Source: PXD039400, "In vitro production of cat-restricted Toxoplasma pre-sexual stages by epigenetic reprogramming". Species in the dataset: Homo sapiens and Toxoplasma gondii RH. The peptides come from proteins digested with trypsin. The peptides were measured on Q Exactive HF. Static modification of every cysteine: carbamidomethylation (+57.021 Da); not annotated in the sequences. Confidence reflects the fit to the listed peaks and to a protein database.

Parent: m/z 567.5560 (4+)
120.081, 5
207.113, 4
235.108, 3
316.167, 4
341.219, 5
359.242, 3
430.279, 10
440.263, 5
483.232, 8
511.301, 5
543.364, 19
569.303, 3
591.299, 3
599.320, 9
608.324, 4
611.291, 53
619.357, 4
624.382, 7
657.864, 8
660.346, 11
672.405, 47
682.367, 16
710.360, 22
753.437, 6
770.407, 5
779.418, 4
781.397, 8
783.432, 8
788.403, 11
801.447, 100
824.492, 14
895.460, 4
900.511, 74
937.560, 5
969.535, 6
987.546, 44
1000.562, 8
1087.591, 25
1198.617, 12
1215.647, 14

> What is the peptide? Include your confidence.
RNPDAGVATAVQSVIQHQTFK (99%)

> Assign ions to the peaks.
660.346  y5
788.403  y6 +Q
1000.562  y8 +VI
1087.591  y9 +S
1215.647  y10 +Q
608.324  y10++
657.864  y11++ +V
779.418  y14++ +ATA
483.232  b4
611.291  b6 +AG
710.360  b7 +V
781.397  b8 +A
1198.617  y10-NH3
599.320  y10-H2O++
682.367  a7
341.219  internal VIQ
120.081  Imm-F

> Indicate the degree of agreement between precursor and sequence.
Calc. m/z 567.5527, error +5.8 ppm.

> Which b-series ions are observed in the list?
b4, b6, b7 and b8.

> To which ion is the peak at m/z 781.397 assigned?
Peak at m/z 781.397, assigned b8: the first 8 residues (RNPDAGVA), charge 1+.

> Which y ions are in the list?
y5, y6, y8, y9, y10, y11 and y14.